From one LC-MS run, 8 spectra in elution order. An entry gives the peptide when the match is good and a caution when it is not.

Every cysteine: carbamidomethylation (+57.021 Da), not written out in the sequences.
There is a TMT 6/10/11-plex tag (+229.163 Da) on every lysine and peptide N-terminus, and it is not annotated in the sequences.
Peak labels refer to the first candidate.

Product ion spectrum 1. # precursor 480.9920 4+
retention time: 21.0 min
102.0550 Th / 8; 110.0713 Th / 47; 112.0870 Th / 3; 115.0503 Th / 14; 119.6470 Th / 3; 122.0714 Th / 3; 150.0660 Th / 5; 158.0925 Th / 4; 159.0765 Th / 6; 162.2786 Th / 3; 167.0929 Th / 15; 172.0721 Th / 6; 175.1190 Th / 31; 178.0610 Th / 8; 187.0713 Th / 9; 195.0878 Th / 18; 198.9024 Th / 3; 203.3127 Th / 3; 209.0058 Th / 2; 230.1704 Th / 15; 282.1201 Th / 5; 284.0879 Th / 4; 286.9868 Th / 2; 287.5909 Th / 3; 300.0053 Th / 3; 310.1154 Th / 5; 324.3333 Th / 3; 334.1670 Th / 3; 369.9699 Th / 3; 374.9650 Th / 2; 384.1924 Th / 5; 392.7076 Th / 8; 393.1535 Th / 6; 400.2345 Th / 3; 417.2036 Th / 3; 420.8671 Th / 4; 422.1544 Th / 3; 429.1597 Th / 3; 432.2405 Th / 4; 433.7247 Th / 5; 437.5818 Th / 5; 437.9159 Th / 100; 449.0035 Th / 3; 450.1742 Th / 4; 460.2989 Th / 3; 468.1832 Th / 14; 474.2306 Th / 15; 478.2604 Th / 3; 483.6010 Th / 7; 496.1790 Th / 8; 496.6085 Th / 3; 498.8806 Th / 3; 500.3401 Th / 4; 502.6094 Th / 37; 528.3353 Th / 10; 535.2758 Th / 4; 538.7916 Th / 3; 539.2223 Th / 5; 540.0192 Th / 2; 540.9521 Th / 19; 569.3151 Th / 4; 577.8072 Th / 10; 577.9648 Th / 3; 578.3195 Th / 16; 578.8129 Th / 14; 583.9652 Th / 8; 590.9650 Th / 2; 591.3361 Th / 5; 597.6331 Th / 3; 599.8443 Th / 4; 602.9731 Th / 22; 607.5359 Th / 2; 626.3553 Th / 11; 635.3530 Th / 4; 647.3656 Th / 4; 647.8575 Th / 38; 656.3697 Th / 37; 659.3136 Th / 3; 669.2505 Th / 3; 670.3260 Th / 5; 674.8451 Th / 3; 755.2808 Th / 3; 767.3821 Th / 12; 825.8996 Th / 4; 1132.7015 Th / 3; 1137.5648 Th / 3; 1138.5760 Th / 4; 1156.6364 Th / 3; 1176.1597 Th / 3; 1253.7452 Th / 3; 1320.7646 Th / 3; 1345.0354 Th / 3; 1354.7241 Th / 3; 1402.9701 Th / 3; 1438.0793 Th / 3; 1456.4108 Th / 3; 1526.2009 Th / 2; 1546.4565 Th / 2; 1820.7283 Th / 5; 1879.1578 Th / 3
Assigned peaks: nothing assigned
Proposed peptide: not identified
Observed mass: 1919.939 Da

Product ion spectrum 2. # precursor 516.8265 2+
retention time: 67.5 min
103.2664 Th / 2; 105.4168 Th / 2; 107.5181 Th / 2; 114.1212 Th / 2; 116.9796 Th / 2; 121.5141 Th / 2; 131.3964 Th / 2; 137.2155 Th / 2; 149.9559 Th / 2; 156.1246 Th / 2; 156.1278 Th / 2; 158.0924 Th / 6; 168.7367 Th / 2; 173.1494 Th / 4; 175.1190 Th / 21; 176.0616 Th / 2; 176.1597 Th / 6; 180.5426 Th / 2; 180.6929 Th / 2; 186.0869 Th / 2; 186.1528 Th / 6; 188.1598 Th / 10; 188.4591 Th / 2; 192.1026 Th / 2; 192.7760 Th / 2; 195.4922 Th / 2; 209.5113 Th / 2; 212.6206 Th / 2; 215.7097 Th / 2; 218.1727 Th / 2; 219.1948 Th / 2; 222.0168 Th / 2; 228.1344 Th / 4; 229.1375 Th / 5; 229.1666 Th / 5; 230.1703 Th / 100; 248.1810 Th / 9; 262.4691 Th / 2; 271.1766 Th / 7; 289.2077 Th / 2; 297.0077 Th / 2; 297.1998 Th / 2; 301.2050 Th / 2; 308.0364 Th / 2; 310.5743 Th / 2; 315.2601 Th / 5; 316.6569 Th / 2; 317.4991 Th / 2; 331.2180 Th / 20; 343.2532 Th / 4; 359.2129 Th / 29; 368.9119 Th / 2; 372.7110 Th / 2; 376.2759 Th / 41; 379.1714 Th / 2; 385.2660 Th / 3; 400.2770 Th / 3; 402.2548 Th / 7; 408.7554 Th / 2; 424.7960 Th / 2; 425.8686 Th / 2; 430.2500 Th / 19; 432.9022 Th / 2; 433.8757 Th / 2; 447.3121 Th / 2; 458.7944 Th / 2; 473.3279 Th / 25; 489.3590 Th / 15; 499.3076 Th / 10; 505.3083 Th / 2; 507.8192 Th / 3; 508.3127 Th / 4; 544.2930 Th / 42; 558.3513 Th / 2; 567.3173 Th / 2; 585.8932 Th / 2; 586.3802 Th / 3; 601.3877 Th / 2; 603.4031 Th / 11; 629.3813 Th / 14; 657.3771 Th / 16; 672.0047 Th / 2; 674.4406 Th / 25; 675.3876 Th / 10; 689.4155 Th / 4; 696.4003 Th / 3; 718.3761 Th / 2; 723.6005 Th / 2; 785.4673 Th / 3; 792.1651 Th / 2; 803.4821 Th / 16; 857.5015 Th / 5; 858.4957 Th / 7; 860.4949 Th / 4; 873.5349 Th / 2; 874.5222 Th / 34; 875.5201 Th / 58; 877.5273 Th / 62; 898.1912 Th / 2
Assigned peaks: nothing assigned
Proposed peptide: unidentified
Observed mass: 1031.638 Da

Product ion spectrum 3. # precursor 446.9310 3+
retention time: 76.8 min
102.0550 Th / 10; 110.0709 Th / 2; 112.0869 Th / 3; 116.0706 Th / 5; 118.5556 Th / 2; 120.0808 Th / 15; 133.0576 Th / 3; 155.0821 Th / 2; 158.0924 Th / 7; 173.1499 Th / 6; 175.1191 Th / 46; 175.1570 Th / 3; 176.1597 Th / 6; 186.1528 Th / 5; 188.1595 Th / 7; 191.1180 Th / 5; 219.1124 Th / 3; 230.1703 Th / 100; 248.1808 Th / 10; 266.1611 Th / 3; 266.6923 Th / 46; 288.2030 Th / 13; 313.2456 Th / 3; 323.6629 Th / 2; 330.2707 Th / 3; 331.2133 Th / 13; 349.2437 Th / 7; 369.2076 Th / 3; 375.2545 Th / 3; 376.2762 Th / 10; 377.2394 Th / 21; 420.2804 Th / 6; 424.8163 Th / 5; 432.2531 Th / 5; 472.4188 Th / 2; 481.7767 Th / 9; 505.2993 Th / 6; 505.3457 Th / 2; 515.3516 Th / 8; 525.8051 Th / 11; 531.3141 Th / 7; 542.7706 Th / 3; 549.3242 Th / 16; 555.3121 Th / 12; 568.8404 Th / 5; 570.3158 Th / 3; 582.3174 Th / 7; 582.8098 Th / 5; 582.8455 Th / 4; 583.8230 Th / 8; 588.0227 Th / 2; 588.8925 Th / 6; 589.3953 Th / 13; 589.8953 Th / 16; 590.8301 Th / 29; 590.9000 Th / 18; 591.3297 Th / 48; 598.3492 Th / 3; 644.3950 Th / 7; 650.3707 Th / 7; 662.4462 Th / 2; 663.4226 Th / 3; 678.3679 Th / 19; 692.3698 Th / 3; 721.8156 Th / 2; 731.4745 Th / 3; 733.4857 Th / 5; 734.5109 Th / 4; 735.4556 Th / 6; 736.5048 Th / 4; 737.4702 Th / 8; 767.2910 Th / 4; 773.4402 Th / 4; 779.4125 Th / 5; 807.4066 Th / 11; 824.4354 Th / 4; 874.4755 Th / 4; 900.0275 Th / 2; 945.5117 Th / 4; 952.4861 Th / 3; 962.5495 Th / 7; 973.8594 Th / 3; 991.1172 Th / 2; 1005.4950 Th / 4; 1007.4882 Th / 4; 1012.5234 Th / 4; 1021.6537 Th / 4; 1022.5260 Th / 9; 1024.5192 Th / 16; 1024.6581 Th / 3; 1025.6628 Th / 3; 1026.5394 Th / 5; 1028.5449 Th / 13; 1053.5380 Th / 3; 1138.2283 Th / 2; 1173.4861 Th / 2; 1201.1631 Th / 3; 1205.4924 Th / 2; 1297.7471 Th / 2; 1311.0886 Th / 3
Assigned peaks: immonium E 102.0550, immonium R-NH3 112.0869, immonium F 120.0808, y1-NH3 158.0924, y1 175.1191, intact tag 230.1703, y2^2 266.6923, y3^2 331.2133, a1 349.2437, b1 377.2394, a2 420.2804, y6^2 481.7767, y2-NH3 515.3516, b3-H2O 531.3141, b3 549.3242, y3-NH3 644.3950, a4 650.3707, b4 678.3679, y4-NH3 773.4402, a5 779.4125, b5 807.4066, y5-NH3 874.4755, y6-NH3 945.5117, y6 962.5495
Proposed peptide: FATEEKR (moderate, 80%)
Observed mass: 1337.771 Da

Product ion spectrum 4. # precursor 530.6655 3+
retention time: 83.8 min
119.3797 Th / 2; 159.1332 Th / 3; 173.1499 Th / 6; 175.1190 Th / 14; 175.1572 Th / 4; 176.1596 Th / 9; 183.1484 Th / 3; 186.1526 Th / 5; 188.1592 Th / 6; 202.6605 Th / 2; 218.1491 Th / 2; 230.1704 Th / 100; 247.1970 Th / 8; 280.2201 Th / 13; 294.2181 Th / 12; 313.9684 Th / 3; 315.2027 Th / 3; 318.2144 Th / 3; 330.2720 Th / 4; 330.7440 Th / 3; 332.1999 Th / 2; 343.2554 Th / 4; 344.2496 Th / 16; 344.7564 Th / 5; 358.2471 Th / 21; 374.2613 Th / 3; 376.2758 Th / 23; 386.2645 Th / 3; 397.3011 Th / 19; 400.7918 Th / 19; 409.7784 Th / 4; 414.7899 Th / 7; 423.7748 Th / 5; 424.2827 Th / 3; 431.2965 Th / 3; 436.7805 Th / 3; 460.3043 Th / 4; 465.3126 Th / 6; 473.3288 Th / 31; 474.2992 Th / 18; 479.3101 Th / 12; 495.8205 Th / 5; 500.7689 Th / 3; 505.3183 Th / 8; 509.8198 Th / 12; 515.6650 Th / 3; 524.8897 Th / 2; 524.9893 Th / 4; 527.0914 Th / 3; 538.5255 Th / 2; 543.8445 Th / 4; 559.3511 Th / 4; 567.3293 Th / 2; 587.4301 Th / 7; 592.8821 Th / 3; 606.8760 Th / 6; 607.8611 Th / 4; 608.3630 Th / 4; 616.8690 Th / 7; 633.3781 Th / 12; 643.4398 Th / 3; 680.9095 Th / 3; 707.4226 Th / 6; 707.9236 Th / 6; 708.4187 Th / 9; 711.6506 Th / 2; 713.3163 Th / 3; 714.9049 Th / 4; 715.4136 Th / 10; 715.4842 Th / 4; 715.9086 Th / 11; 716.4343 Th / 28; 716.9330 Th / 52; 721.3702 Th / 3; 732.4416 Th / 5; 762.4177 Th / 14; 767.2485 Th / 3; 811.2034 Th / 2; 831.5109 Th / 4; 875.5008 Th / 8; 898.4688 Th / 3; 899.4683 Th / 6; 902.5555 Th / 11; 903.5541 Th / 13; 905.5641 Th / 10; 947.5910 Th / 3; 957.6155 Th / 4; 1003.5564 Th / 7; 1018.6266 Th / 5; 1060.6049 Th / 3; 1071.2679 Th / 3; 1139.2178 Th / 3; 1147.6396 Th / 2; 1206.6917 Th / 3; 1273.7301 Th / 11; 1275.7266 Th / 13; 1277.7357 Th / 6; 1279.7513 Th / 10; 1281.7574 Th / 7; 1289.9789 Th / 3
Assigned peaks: intact tag 230.1704, b1^2 294.2181, b2^2 358.2471, y1 376.2758, b3^2 414.7899, b4^2 479.3101, y2 505.3183, p-NH3^3 524.9893, b1 587.4301, b6^2 607.8611, b6^2 isotope 608.3630, y3 633.3781, b2 715.4842, y4 762.4177, y5 875.5008, b4 957.6155, y6 1003.5564
Proposed peptide: KQIEQEK (very high, 99%)
Modifications: only the fixed ones
Precursor mass error: -0.6 ppm
Cleavages seen: 6 of 6
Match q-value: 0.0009
Observed mass: 1588.975 Da
Stretches of unproven order: none

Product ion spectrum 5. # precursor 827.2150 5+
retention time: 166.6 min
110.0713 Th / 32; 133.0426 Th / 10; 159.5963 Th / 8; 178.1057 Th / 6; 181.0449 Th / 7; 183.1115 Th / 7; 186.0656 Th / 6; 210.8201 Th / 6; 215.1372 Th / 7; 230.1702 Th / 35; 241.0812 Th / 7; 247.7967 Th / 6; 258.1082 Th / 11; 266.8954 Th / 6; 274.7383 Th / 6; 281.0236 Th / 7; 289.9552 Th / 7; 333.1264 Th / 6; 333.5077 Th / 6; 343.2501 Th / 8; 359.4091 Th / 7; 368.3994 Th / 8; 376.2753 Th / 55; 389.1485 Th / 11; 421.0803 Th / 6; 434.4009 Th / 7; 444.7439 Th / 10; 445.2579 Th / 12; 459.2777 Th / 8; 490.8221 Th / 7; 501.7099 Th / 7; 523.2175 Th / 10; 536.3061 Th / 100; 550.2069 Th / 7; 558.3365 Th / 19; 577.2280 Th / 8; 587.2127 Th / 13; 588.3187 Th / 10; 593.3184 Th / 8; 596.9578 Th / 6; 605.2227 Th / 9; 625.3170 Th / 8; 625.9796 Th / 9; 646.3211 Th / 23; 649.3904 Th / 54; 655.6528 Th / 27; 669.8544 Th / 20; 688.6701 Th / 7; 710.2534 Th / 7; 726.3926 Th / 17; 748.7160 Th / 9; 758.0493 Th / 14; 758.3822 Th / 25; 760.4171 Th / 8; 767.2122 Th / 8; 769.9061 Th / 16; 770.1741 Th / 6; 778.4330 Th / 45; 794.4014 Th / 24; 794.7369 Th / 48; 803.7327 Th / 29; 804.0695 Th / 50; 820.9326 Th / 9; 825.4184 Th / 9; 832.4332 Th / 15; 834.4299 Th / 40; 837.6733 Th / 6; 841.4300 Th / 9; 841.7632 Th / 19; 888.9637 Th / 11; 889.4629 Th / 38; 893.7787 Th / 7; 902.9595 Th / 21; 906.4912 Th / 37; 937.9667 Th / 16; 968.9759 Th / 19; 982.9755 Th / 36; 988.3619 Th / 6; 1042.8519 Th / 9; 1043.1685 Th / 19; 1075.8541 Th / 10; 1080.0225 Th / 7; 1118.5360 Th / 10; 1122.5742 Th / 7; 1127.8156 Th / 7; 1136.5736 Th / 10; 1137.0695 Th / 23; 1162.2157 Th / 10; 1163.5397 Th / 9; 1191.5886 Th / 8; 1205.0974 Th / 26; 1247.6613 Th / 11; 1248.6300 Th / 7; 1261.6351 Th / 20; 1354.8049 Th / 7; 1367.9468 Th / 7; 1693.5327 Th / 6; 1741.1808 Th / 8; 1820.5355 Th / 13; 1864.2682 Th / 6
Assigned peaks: nothing assigned
Proposed peptide: unidentified
Observed mass: 4131.039 Da

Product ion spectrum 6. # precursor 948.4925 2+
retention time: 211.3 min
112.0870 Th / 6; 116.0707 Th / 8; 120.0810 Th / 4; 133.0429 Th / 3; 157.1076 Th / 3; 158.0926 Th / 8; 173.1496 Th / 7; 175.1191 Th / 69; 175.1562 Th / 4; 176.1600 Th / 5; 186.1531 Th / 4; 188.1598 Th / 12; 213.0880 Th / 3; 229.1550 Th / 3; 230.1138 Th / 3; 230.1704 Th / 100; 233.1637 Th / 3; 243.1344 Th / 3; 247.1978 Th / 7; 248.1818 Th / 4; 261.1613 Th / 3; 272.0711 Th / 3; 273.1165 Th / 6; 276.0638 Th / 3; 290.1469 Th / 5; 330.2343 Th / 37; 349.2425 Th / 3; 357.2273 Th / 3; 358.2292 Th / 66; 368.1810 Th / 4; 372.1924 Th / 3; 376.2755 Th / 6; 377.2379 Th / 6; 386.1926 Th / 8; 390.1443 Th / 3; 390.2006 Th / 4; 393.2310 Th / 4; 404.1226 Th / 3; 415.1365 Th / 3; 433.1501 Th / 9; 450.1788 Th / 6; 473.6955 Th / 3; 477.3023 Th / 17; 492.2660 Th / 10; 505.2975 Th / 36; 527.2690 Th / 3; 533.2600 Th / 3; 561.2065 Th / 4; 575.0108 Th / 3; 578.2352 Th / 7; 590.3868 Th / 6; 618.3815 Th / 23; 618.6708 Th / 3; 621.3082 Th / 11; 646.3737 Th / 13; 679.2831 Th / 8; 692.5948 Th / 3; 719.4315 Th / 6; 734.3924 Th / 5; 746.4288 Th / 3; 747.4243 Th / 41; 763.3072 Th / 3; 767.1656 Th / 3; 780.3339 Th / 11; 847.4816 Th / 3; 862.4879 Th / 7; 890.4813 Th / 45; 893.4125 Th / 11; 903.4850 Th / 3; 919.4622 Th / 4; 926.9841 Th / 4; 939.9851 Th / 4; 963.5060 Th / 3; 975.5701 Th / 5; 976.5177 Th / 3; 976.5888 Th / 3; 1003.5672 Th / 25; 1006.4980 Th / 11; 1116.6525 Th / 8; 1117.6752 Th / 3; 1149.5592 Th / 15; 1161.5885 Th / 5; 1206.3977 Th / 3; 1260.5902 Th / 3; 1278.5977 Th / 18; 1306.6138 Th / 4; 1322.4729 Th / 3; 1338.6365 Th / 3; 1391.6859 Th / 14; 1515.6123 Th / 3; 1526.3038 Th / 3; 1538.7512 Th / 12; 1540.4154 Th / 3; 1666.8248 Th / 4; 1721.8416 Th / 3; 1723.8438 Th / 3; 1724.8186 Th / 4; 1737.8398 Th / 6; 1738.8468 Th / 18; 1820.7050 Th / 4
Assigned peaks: nothing assigned
Proposed peptide: no peptide assigned
Observed mass: 1894.970 Da

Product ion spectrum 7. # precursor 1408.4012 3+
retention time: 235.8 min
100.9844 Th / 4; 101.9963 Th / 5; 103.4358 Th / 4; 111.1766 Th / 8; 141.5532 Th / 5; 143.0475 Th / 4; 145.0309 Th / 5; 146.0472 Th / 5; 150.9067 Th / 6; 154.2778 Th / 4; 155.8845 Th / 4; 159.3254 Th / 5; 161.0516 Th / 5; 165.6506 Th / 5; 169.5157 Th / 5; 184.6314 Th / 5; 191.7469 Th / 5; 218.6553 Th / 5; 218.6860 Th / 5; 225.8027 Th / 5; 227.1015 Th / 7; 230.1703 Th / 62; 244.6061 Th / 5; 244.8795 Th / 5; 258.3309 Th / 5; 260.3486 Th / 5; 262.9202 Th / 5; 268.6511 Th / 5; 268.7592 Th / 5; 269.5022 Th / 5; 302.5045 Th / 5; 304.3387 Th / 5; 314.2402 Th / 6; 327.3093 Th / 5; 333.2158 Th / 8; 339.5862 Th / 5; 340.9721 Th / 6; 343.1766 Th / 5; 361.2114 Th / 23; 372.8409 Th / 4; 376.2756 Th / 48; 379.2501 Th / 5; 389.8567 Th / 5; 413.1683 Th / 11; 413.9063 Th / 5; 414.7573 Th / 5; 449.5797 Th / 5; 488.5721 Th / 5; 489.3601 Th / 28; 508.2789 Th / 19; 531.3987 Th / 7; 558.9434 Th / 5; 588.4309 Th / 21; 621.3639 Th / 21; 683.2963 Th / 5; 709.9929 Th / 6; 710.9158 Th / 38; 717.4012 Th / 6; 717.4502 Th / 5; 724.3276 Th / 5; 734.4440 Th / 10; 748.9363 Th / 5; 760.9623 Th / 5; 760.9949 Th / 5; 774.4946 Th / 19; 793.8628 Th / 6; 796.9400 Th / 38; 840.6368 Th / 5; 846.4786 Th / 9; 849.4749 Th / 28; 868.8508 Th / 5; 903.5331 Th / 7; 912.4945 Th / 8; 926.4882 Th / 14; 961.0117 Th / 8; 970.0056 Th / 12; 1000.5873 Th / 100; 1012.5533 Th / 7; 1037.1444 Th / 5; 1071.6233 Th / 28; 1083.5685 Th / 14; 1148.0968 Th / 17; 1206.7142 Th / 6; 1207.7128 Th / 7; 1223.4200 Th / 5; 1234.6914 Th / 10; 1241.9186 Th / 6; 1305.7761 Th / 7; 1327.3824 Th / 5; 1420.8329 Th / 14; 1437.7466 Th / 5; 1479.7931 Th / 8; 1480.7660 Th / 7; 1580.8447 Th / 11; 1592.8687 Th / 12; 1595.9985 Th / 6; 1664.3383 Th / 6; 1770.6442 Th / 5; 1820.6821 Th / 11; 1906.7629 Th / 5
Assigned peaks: nothing assigned
Proposed peptide: unidentified
Observed mass: 4222.182 Da
Some peaks fit a peptide that may have been co-isolated: MFIIDKVDGDVCSLNEFSITGSTYAPEGEVLK, charge 3, m/z 1408.07; its peaks: y1 376.2756, y2 489.3601, b2 508.2789, y3 588.4309, b3 621.3639, b4 734.4440, y5 774.4946, b5 849.4749, y6 903.5331, y7 1000.5873, y8 1071.6233, y9 1234.6914, b8 1420.8329, y12 1479.7931, y13 1580.8447, b10 1592.8687

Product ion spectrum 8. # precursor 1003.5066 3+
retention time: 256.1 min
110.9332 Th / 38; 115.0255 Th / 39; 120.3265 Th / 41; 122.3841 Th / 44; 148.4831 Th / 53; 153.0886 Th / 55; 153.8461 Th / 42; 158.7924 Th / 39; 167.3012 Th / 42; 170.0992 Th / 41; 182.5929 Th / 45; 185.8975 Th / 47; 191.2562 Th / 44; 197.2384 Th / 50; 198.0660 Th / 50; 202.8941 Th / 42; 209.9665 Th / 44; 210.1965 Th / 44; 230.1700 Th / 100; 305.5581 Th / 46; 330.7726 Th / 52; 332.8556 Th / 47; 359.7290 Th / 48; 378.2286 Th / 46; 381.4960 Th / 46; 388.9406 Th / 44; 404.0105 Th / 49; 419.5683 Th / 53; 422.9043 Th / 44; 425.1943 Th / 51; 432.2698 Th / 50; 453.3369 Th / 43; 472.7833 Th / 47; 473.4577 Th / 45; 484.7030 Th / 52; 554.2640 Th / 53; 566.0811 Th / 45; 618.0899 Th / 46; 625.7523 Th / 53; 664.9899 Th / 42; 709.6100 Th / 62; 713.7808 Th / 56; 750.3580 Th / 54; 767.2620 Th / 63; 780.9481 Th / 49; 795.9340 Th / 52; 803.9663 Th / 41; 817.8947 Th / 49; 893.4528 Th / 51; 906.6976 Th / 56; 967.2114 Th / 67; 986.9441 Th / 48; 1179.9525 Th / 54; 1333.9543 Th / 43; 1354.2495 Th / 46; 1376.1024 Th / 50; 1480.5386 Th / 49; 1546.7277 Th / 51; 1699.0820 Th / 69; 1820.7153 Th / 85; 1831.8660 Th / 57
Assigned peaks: nothing assigned
Proposed peptide: no peptide assigned
Observed mass: 3007.498 Da

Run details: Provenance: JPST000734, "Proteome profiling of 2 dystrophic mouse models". Species: Mus musculus. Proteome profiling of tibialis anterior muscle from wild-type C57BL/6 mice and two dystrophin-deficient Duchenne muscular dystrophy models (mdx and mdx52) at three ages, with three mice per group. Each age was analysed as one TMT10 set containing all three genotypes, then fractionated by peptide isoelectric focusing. Experimental condition: strain: C57BL/6 background; material: tibialis anterior muscle; health: mixed: healthy and Duchenne muscular dystrophy models; time: 80 weeks of age; multiplexed genotypes: wild type, mdx, mdx52 (3 mice each). Proteins were subjected to digestion with trypsin. Fragmentation was carried out by HCD, with Q Exactive as the instrument.